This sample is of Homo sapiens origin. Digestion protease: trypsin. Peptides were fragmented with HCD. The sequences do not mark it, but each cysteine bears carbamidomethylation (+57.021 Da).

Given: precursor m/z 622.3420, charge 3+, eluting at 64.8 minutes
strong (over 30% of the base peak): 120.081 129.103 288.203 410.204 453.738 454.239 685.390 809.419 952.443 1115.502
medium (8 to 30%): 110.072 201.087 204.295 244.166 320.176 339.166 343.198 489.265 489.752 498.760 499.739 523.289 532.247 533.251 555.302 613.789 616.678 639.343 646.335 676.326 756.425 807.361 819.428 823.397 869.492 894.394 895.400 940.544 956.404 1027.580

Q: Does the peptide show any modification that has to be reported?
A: The answer is no.

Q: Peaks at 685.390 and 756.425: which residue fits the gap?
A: The difference is 71.035, which corresponds to alanine (A), residue mass 71.037.

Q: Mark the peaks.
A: 110.07 imm. H, 129.10 y1-H2O, 244.17 y2, 343.20 b3, 454.24 b9-H2O++, 489.27 y5, 489.75 b10-H2O++, 498.76 b10++, 555.30 b11++, 639.34 b13++, 685.39 y7, 756.43 y8, 819.43 y17++, 940.54 y10, 1027.58 y11

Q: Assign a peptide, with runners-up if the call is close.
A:
#1 KVDGISHTSALAPVASSPK | 99%

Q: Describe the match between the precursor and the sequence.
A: m/z (calc) = 622.3424; error = -0.7 ppm.

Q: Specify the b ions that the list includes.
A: b3, b10, b11 and b13.

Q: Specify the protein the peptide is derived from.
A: Nascent polypeptide-associated complex subunit alpha, muscle-specific form (NACA, E9PAV3), residues 750 to 768.